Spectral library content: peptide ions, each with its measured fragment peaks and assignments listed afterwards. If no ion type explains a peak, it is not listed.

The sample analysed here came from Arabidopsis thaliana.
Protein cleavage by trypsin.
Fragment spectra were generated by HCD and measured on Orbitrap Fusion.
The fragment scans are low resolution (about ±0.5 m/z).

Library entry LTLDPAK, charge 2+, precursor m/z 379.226
201.03 : 28 <y2-NH3>; 215.09 : 122 <b2>; 218.12 : 149 <y2>; 297.20 : 47 <y3-H2O>; 315.18 : 999 <y3>; 430.19 : 115 <y4>;
431.27 : 30 <y4 isotope>; 543.32 : 127 <y5>; 626.35 : 128 <y6-H2O>; 644.36 : 300 <y6>; 645.32 : 113 <y6 isotope>
Match probability: 98%

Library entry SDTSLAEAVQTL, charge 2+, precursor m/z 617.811
203.04 : 260 <b2>; 215.17 : 139 <y2-H2O>; 233.07 : 999 <y2>; 286.07 : 183 <b3-H2O>; 304.13 : 217 <b3>; 343.23 : 497 <y3-H2O>;
361.17 : 150 <y3>; 373.11 : 540 <b4-H2O>; 476.28 : 119 <a5>; 486.25 : 358 <b5-H2O>; 504.25 : 221 <b5>; 513.27 : 174 <y5-H2O>;
557.23 : 153 <b6-H2O>; 575.25 : 228 <b6>; 686.33 : 169 <b7-H2O>; 704.26 : 119 <b7>; 775.42 : 234 <b8>; 776.27 : 110 <b8 isotope>
Match probability: 99%

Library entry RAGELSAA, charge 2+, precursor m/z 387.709
211.10 : 28 <b2-NH3>; 228.18 : 39 <b2>; 248.07 : 35 <y3>; 267.16 : 23 <b3-H2O>; 397.22 : 73 <b4-NH3>; 414.23 : 775 <b4>;
415.16 : 184 <b4 isotope>; 499.34 : 187 <a5>; 510.25 : 28 <b5-NH3>; 527.30 : 323 <b5>; 528.29 : 82 <b5 isotope>; 596.35 : 999 <b6-H2O>;
597.34 : 360 <b6-H2O isotope>; 614.36 : 560 <b6>; 615.36 : 186 <b6 isotope>; 685.33 : 149 <b7>; 686.38 : 87 <b7 isotope>
Match probability: 98%